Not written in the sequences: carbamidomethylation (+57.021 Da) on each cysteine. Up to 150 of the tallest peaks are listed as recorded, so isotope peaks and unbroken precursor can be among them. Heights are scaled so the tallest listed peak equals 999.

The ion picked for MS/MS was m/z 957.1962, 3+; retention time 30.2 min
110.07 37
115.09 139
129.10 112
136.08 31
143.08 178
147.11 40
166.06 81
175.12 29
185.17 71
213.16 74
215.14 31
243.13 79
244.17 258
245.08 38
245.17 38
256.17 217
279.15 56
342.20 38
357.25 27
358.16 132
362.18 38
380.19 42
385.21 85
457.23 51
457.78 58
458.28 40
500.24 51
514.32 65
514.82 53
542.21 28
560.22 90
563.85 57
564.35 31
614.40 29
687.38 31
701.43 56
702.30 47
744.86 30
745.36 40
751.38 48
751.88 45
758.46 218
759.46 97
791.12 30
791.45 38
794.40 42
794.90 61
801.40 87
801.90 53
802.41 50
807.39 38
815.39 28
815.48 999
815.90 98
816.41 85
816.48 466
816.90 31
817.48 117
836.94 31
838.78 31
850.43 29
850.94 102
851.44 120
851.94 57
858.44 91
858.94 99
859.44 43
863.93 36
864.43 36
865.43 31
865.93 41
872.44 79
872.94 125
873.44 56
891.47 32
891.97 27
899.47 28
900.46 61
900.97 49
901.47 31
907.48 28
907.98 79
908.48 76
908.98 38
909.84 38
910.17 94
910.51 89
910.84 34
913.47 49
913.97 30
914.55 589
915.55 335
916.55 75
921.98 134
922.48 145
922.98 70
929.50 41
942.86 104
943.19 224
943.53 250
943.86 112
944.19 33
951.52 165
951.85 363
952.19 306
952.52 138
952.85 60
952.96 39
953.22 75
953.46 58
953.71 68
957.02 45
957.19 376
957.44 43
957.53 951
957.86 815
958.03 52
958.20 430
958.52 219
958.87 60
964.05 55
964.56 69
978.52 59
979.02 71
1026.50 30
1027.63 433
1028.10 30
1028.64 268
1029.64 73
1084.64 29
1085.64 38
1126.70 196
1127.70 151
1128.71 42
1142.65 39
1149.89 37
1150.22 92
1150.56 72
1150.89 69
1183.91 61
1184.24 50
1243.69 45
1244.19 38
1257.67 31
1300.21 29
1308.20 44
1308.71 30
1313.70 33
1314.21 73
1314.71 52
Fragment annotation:
- a1, 115.09
- y1-18, 129.10
- b1, 143.08
- y1, 147.11
- int(IV-28), 185.17
- int(IV), 213.16
- int(LE-28), 215.14
- int(LE), 243.13
- y2, 244.17
- int(ED), 245.08
- y2+i, 245.17
- b2, 256.17
- int(EIV), 342.20
- y3, 357.25
- int(LED), 358.16
- b3, 385.21
- int(DEIV), 457.23
- y9^2, 457.78
- int(STRI), 458.28
- b4, 500.24
- y10^2, 514.32
- y10^2+i, 514.82
- y11^2, 563.85
- y11^2+i, 564.35
- y5, 614.40
- y6, 701.43
- b6, 702.30
- b13^2, 751.38
- b13^2+i, 751.88
- y7, 758.46
- y7+i, 759.46
- y8, 815.48
- b14^2, 815.90
- b14^2+i, 816.41
- y8+i, 816.48
- y8+2i, 817.48
- b15-17^2, 863.93
- b15-17^2+i, 864.43
- b15^2, 872.44
- b15^2+i, 872.94
- b15^2+2i, 873.44
- y25^3, 909.84
- y25^3+i, 910.17
- y25^3+2i, 910.51
- y25^3+3i, 910.84
- b16-17^2, 913.47
- b16-17^2+i, 913.97
- y9, 914.55
- y9+i, 915.55
- y9+2i, 916.55
- b16^2, 921.98
- b16^2+i, 922.48
- b16^2+2i, 922.98
- prec-17^3, 951.52
- prec-17^3+i, 951.85
- prec-17^3+2i, 952.19
- prec-17^3+3i, 952.52
- prec^3, 957.19
- prec^3+i, 957.53
- prec^3+2i, 957.86
- prec^3+3i, 958.20
- y18^2, 964.05
- y18^2+i, 964.56
- b17^2, 978.52
- b17^2+i, 979.02
- y10, 1027.63
- y19^2, 1028.10
- y10+i, 1028.64
- y10+2i, 1029.64
- y20^2, 1084.64
- y11, 1126.70
- y11+i, 1127.70
- y11+2i, 1128.71
- b24^2, 1313.70
- b24^2+i, 1314.21
- b24^2+2i, 1314.71
Ranking:
- [+43.0058]-VLEDSDLKKSDIDEIVLVGGSTRIPK, probability 99%
Modified residues: carbamylation on the N-terminus
Molecular formula: C124H213N33O44
Theoretical neutral mass: 2868.5444 Da
Cleavages seen: 19 of 25
Source protein: Endoplasmic reticulum chaperone BiP (HSPA5, P11021)
Location: 345-370
Protein's organism: Homo sapiens
Neutral mass: 2868.567 Da

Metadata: Sample origin: Homo sapiens. Experimental condition: clinical group: histologically normal; time: fetal; material: ovary; extract: basic reversed-phase peptide fractionation; method: basic reversed-phase fractionation, LTQ Orbitrap Velos; fraction: 25. Proteins were proteolysed with trypsin. Fragmentation = HCD.